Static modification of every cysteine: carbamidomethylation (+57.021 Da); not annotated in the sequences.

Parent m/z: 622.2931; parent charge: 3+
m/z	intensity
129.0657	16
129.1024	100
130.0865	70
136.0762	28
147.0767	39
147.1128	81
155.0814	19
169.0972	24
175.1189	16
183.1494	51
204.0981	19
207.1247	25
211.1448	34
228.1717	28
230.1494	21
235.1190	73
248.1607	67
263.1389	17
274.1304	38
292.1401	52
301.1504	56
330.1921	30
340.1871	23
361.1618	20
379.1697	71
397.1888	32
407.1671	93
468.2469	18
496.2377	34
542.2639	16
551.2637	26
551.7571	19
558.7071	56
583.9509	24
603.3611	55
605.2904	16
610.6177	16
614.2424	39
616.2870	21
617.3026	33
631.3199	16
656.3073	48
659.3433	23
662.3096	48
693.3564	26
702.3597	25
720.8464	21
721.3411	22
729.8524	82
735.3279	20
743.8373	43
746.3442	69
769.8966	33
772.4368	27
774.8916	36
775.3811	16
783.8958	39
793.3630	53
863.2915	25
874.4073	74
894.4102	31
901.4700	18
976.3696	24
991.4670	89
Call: DGPHPIEQPTHNYMTK
Estimated probability: 99%
Modified residues: none
Bonds covered: 12 of 15
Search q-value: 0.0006
Order taken from the database: G2-H4, P5-I6
Matched peaks: y1-H2O 129.1024; b4 407.1671; y8 991.4670; y12^2 729.8524; y1 147.1128; b8 874.4073; int PH 235.1190; a4 379.1697; y1-NH3 130.0865; b7 746.3442; y2 248.1607; y6 793.3630; int GPH 292.1401; int PI-CO 183.1494; b12^2 662.3096; y5 656.3073; b13^2 743.8373; int PI 211.1448; y8^2 496.2377; b6 617.3026; y6^2 397.1888; y7 894.4102; immonium Y 136.0762; y9-H2O^2 551.2637; int PHPIEQ 702.3597; int PH-CO 207.1247; y15^3 583.9509; int PIE 340.1871; y12-NH3^2 721.3411; y12-H2O^2 720.8464; prec-H2O^3 616.2870; y2-H2O 230.1494; b13-NH3^2 735.3279; y9-NH3^2 551.7571; int GP 155.0814; int PIEQ 468.2469; b11^2 605.2904; y4 542.2639

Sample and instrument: Digestion was done with trypsin. Mass spectrometer: Q Exactive. Fragmentation method: HCD.